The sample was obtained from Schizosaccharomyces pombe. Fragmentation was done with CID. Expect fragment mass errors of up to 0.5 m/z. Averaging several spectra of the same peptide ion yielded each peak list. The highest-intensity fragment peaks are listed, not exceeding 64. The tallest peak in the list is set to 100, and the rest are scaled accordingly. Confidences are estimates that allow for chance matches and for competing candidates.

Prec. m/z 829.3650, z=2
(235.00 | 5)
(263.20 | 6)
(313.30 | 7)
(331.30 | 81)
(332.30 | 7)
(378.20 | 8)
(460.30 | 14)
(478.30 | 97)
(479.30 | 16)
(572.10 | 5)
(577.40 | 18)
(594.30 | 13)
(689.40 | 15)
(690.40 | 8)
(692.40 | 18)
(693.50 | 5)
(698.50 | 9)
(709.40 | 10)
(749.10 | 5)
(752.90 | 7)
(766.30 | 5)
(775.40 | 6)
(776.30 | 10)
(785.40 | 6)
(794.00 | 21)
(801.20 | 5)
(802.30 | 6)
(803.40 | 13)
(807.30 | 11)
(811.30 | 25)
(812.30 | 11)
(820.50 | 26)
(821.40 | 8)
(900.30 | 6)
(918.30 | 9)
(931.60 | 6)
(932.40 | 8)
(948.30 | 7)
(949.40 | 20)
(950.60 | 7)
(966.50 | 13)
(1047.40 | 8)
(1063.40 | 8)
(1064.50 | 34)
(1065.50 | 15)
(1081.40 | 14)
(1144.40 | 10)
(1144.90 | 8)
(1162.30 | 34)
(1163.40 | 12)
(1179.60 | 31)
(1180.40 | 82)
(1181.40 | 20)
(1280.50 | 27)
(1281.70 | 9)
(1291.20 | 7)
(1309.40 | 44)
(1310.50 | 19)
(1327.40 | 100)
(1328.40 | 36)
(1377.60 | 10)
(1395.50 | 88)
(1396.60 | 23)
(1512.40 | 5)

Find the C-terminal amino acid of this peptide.
Lysine, K.

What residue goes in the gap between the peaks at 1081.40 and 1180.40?
gap=99.00; residue=valine (V); residue mass=99.07

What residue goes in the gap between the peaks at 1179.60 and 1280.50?
The interval measures 100.90 and matches threonine (T), residue mass 101.05.

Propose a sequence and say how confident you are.
YVDTDDQEDVFPSK, very high

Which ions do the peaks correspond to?
y3 331.30, y4 478.30, y5 577.40, y6 692.40, y9 1064.50, y10 1179.60, y11 1280.50, y12 1395.50, y12++ 698.50, b2 263.20, b3 378.20, b5 594.30, b6 709.40, b8 966.50, b9 1081.40, b10 1180.40, b11 1327.40, y3-H2O 313.30, y4-H2O 460.30, y7-H2O 803.40, y8-H2O 931.60, y8-NH3 932.40, y9-NH3 1047.40, y12-H2O 1377.60, y12-H2O++ 689.40, b8-H2O 948.30, b9-H2O 1063.40, b11-H2O 1309.40, a2 235.00, y8 or b8-NH3 949.40, precursor-H2O++ 820.50, y6 M+1 693.50, y9 M+1 1065.50, b10 M+1 1181.40, y11 M+1 1281.70, b11 M+1 1328.40, y12 M+1 1396.60